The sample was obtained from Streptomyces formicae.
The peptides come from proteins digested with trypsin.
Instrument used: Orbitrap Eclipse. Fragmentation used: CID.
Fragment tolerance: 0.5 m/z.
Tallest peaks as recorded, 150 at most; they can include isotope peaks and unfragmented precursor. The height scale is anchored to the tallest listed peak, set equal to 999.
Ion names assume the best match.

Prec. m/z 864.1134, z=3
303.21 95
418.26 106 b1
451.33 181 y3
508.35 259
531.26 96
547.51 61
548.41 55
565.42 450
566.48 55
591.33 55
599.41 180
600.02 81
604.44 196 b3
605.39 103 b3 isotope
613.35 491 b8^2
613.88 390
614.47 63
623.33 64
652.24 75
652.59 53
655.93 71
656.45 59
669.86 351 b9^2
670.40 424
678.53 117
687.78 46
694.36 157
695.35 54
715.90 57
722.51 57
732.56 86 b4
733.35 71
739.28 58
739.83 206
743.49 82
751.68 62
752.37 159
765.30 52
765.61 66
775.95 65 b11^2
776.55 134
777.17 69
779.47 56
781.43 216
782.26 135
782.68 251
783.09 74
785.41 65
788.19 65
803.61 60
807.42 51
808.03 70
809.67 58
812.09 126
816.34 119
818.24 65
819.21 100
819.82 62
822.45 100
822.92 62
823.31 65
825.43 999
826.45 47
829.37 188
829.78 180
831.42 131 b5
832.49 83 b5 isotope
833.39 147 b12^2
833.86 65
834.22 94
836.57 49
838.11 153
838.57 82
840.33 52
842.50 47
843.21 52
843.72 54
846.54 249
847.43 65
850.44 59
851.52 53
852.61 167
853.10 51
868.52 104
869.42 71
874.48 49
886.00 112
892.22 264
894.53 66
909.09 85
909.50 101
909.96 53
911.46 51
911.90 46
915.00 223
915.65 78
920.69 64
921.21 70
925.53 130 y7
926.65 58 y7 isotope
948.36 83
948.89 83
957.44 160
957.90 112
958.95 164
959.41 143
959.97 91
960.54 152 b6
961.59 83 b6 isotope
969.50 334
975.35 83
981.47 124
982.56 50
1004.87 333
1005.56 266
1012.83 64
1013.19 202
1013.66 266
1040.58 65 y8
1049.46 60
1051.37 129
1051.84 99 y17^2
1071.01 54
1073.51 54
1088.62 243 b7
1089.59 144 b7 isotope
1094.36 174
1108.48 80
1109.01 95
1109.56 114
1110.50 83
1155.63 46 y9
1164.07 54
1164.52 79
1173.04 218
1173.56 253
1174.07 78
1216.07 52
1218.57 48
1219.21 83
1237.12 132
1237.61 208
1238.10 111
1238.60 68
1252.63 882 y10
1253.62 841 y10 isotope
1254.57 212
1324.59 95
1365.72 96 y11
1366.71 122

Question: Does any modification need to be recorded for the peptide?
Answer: Yes, modified as follows: a TMTpro tag on the N-terminus.

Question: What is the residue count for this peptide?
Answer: Its length is 19 residues.

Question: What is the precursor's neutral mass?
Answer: 2589.318 Da, from (m/z − 1.00728) × 3.

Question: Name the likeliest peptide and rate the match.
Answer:
1. [+304.2071]-LADQVEQHLPDDFQAQLYR (prob. 0.99)

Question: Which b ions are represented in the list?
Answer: b1, b3, b4, b5, b6, b7, b8, b9, b11 and b12.

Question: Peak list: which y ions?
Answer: y3, y7, y8, y9, y10, y11 and y17.

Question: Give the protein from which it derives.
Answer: Zinc protease (KY5_5974, A0A291QHB9), residues 392 to 410.

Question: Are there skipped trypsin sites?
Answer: Missed sites: 0.